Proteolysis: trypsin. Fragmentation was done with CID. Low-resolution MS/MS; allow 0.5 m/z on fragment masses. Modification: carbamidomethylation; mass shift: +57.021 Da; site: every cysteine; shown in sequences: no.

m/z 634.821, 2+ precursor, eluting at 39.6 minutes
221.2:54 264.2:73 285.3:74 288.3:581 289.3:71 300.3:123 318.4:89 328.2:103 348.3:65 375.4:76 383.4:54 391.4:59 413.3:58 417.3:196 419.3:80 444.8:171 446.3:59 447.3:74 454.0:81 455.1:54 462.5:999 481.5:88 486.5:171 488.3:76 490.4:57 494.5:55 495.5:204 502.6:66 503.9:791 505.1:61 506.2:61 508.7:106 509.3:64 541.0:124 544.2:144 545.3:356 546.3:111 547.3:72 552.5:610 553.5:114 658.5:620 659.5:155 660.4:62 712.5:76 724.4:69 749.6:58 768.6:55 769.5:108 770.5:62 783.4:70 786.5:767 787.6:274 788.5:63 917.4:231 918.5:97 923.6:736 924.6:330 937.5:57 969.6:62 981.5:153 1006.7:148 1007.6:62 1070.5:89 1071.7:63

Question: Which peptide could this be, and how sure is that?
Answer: TPM(+15.99)HQLQEIR
Confidence: high
Also possible: none close

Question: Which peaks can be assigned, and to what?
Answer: 462.5 y7++, 786.5 y6, 923.6 y7, 658.5 y5, 288.3 y2, 545.3 y4, 924.6 y7 iso1, 787.6 y6 iso1, 417.3 y3, 659.5 y5 iso1, 981.5 b8, 546.3 y4 iso1, 769.5 y6-NH3, 328.2 b3-H2O, 1070.5 y8, 724.4 b6, 1071.7 y8 iso1, 770.5 y6-NH3 iso1, 768.6 y6-H2O

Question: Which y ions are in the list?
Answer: y2, y3, y4, y5, y6, y7 and y8.

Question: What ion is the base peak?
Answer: m/z 462.5 = y7++; the last 7 residues (HQLQEIR), charge 2+.